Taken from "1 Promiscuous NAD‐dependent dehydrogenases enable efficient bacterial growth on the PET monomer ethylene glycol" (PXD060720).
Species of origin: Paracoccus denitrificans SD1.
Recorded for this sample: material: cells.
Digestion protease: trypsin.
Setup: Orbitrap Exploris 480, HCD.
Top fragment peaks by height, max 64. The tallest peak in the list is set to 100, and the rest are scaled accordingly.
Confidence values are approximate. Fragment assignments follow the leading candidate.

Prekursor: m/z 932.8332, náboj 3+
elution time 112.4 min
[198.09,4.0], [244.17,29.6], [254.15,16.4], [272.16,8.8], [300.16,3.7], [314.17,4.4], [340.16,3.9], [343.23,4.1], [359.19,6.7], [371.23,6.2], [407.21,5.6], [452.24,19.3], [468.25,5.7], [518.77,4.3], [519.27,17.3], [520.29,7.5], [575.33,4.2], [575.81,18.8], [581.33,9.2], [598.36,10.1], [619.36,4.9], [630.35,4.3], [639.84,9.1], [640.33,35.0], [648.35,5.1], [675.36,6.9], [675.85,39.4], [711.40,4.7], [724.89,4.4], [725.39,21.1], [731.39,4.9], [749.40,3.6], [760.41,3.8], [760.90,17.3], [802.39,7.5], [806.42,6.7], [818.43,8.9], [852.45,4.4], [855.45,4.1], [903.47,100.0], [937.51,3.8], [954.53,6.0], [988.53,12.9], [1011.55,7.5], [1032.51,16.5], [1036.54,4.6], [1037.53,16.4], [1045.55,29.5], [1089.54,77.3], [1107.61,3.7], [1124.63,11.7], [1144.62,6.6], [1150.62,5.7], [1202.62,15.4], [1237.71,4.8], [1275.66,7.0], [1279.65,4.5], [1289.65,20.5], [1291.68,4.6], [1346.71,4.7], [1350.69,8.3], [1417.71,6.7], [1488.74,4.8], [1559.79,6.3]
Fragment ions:
y8 903.47
y10 1089.54
a3 244.17
y12 1289.65
y8++ 452.24
y9 1032.51
b3-H2O 254.15
y11 1202.62
b12 1124.63
b6 598.36
b6-NH3 581.33
b3 272.16
y4 520.29
b11 1011.55
y13 1417.71
y7 806.42
y15 1559.79
b4 371.23
b10 954.53
b5-NH3 468.25
y3 407.21
y5 648.35
y6-H2O 731.39
y14 1488.74
b13 1237.71
b9 855.45
a4 343.23
b10-NH3 937.51
b12-NH3 1107.61
internal-IGE 300.16
y6 749.40
Proposed peptides: {"GTLVNIGEAVGIIAAQSIGEPGTQLTMR": "99%"}
Molecular formula: C120H206N34O40S; Monoisotopic mass: 2795.4851 Da; Share of listed intensity explained: 56%; Cleavages seen: 20 of 27; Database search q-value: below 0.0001; From protein: DNA-directed RNA polymerase subunit beta' (rpoC, A1B017); Species: Paracoccus denitrificans; Stretches of unproven order: G1-L3, N5-I6, G7-A9, T26-R28
Another precursor seems to contribute: VPLGNEQINAIEAVAMVGGLSTSLADPK/3 at m/z 932.16, with y3 359.19, y6 630.35, y8 818.43, y10 988.53, b10 1036.54, y11 1045.55, y12 1144.62, y13 1275.66, y14 1346.71